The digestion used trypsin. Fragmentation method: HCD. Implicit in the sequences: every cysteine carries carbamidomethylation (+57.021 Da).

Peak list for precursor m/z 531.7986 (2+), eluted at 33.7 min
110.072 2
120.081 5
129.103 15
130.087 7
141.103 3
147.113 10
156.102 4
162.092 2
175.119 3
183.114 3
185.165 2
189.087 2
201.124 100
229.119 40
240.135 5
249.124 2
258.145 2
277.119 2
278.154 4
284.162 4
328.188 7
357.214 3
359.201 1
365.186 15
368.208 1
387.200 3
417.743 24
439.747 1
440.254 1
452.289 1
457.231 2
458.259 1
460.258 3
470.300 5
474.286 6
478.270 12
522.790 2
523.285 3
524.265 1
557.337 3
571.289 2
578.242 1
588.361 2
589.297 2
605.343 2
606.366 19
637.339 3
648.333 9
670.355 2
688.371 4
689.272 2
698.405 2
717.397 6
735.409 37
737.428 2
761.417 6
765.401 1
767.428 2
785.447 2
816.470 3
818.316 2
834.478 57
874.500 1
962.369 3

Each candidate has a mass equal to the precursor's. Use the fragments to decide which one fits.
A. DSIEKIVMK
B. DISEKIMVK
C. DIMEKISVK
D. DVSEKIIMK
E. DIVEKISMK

Choose E, DIVEKISMK.

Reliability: 0.99
Peak identities: 147.113 y(1), 278.154 y(2), 365.186 y(3), 478.270 y(4), 606.366 y(5), 735.409 y(6), 368.208 y(6)++, 834.478 y(7), 417.743 y(7)++, 474.286 y(8)++, 229.119 b(2), 328.188 b(3), 457.231 b(4), 698.405 b(6), 785.447 b(7), 129.103 y(1)-H2O, 130.087 y(1)-NH3, 460.258 y(4)-H2O, 588.361 y(5)-H2O, 717.397 y(6)-H2O, 359.201 y(6)-H2O++, 816.470 y(7)-H2O, 284.162 b(5)-H2O++, 767.428 b(7)-H2O, 201.124 a(2), 522.790 prec-H2O++, 523.285 prec-NH3++, 240.135 EK-H2O internal, 258.145 EK internal, 357.214 VEK internal, 458.259 EKIS internal, 470.300 IVEK internal